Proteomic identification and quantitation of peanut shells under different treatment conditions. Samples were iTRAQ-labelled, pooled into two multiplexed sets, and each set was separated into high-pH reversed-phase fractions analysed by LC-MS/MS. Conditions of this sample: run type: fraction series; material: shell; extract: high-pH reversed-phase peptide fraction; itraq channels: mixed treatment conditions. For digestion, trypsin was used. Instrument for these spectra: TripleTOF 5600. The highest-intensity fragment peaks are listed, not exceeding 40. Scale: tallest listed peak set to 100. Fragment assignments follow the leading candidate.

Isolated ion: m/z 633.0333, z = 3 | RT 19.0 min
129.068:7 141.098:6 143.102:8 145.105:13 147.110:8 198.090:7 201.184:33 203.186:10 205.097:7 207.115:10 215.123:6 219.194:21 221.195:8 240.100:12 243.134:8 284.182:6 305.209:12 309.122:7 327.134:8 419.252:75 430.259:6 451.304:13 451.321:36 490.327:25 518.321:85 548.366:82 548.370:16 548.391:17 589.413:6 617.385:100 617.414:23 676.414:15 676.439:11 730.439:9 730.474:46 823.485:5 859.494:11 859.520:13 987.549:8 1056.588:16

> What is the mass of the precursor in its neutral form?
The calculation (m/z − 1.00728) × 3 returns 1896.078 Da.

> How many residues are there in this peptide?
The peptide has 12 residues.

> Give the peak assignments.
| m/z | ion |
|---|---|
| 451.321 | y1 |
| 548.370 | y2 |
| 676.439 | y4 |
| 823.485 | y5 |
| 419.252 | b1 |
| 518.321 | b2 |
| 617.385 | b3 |
| 730.474 | b4 |
| 859.520 | b5 |
| 1056.588 | b7-H2O |
| 490.327 | a2 |
| 205.097 | internal FG |
| 243.134 | internal IE |
| 305.209 | tag ion |

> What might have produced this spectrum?
[+304.2054]-NVVIEQSFGAPK[+304.2054] - 99%

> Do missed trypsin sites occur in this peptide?
No missed cleavages.